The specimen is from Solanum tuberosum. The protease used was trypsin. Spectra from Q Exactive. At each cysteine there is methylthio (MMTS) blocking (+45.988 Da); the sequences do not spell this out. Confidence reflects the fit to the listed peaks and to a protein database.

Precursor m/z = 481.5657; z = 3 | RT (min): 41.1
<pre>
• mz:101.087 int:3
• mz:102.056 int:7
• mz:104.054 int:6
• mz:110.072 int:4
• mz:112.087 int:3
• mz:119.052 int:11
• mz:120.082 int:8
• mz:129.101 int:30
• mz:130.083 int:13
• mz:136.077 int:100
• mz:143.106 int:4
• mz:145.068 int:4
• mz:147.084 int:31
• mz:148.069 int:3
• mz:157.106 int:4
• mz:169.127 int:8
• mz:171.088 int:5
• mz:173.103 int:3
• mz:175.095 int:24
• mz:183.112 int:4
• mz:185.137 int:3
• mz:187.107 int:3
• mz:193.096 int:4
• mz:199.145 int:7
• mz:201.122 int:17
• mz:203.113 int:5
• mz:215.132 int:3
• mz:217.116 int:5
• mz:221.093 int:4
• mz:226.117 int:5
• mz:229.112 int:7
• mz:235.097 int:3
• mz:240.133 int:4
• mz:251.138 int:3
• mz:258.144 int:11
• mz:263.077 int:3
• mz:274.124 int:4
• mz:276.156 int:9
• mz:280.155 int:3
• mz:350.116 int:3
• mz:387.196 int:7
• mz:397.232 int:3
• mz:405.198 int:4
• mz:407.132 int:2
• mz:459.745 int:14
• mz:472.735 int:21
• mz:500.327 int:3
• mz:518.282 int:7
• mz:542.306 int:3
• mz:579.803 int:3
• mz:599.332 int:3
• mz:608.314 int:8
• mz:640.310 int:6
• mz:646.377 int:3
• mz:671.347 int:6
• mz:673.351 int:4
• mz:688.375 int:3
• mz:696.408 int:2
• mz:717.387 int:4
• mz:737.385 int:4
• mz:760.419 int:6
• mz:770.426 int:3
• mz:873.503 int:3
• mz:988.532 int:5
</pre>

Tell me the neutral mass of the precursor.
The calculation (m/z − 1.00728) × 3 returns 1441.675 Da.

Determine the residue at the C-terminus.
That is lysine (K).

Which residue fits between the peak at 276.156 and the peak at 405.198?
The gap equals 129.042 and corresponds to glutamate (E), which has a residue mass of 129.043.

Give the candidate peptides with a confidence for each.
YGSM(ox)DLNKLEEK
Confidence: 99%

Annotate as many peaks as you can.
y2: 276.16
y3: 405.20
y4: 518.28
y5: 646.38
y6: 760.42
y7: 873.50
y8: 988.53
y11++: 640.31
b2: 221.09
y1-H2O: 129.10
y2-H2O: 258.14
y11-CH4SO++: 608.31
a2: 193.10
immonium E: 102.06
immonium M: 104.05
immonium Y: 136.08

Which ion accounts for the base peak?
The ion observed at m/z 136.077 is immonium Y. It represents the immonium ion of tyrosine.